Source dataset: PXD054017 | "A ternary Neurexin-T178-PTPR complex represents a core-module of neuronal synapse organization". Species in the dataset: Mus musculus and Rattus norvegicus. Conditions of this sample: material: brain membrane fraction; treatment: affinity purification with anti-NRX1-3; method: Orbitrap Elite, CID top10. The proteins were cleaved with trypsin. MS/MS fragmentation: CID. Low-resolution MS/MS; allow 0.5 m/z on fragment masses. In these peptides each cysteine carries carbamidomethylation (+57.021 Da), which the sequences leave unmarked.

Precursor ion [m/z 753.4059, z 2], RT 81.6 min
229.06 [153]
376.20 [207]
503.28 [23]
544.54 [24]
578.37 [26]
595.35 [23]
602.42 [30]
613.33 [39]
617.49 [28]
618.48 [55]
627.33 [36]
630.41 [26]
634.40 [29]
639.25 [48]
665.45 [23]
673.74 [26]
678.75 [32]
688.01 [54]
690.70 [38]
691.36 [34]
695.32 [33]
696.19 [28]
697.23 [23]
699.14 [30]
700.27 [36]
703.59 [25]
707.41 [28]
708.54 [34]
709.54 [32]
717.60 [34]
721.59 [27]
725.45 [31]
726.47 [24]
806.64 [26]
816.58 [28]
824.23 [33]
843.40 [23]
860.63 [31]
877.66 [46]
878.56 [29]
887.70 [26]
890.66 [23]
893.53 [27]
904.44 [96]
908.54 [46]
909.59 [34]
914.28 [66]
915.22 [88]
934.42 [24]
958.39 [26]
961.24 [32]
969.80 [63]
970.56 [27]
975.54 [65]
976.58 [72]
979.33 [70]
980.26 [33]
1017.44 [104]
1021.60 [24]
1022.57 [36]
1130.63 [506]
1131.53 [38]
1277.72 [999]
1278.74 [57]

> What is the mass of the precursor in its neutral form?
Taking the proton mass 1.00728 off the m/z and then multiplying by 2 gives 1504.797 Da.

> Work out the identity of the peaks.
{"y2 +PL": 229.06, "y3 +F": 376.20, "y5 +LI": 602.42, "y8 +SGF": 893.53, "b5": 613.33, "b6 +S": 700.27, "b8 +GF": 904.44, "b9 +L": 1017.44, "b10 +I": 1130.63, "b11 +F": 1277.72, "y9-H2O": 1022.57, "b5-H2O": 595.35, "b10 M+1": 1131.53, "b11 M+1": 1278.74}

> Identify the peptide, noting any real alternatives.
{"KYSSFSGFLIFPL": "99%"}

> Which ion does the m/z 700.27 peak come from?
The peak at m/z 700.27 comes from b6, that is, the first 6 residues (KYSSFS), charge 1+.

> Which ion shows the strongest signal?
The signal at m/z 1277.72 corresponds to b11, namely the first 11 residues (KYSSFSGFLIF), charge 1+.

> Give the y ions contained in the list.
y2, y3, y5 and y8.

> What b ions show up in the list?
b5, b6, b8, b9, b10 and b11.